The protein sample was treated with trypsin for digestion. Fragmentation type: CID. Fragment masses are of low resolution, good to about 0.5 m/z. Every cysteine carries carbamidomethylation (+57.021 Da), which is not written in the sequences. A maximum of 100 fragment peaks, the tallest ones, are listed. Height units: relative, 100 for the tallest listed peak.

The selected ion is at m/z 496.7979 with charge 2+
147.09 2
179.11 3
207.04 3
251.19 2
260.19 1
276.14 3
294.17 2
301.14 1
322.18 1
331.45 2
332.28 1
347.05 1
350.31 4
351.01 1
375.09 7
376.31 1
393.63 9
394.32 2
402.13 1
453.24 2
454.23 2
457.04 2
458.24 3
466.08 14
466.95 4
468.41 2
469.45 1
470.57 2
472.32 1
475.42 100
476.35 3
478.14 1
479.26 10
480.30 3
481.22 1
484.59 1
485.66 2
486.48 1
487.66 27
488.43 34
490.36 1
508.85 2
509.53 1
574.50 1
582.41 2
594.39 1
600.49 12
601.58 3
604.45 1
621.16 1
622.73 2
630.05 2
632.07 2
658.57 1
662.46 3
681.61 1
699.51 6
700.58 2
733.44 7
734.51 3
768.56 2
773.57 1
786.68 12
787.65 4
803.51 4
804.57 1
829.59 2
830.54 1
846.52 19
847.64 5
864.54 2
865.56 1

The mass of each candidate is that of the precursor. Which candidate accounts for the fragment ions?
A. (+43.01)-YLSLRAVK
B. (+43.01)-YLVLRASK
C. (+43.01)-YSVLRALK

It is C, (+43.01)-YSVLRALK.

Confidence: probable
Matched peaks: 487.66 precursor-H2O 2+ | 846.52 b7 | 600.49 y5 | 786.68 y7 | 393.63 y7 2+ | 733.44 b6 | 699.51 y6 | 847.64 b7 isotope | 787.65 y7 isotope | 350.31 y6 2+ | 179.11 a1 | 662.46 b5 | 276.14 b2-H2O | 601.58 y5 isotope | 207.04 b1 | 734.51 b6 isotope | 700.58 y6 isotope | 294.17 b2 | 331.45 y3 | 829.59 b7-NH3 | 147.09 y1 | 830.54 b7-NH3 isotope